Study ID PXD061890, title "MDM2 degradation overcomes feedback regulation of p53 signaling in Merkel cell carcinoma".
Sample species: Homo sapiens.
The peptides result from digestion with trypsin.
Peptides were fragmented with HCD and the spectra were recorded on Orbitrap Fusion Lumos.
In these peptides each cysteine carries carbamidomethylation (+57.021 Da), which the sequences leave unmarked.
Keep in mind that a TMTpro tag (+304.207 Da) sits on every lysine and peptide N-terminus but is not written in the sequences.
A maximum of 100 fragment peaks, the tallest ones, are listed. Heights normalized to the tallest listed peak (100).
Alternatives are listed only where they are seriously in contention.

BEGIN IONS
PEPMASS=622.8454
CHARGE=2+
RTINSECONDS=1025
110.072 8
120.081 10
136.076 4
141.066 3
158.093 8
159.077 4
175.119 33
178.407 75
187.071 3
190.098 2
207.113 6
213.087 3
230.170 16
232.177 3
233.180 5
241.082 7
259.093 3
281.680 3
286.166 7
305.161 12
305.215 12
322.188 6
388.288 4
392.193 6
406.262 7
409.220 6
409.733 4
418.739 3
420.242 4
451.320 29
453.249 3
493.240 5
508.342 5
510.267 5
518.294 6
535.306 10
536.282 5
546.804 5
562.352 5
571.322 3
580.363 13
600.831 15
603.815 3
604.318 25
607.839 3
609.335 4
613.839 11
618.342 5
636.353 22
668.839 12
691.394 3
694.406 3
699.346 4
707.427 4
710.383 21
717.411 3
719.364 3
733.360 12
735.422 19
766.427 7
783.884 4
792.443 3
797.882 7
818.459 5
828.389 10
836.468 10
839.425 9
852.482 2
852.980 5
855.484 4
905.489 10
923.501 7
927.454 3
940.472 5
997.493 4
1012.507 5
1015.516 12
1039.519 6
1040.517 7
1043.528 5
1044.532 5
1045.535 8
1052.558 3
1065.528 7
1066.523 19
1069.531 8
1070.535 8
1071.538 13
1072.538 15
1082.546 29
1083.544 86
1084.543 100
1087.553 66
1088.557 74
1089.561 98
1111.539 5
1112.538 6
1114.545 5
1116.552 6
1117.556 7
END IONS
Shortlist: {"TETVTSFR": "99%"}
Mods: only the fixed ones; Formula: C48[13C]7H90N12[15N]2O18; Monoisotopic mass: 1243.6733 Da; Share of listed intensity explained: 21%; Bond coverage: 7 of 7; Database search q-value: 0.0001; Protein: DNA-dependent protein kinase catalytic subunit (PRKDC, P78527)
Labelled peaks:
120.081,immonium F
158.093,y1-NH3
175.119,y1
305.161,y2-NH3
305.215,intact tag
322.188,y2
392.193,y3-NH3
406.262,b1
409.220,y3
493.240,y4-NH3
510.267,y4
535.306,b2
609.335,y5
613.839,p-H2O(2+)
618.342,b3-H2O
636.353,b3
707.427,a4
710.383,y6
717.411,b4-H2O
735.422,b4
818.459,b5-H2O
836.468,b5
839.425,y7
905.489,b6-H2O
923.501,b6
1052.558,b7-H2O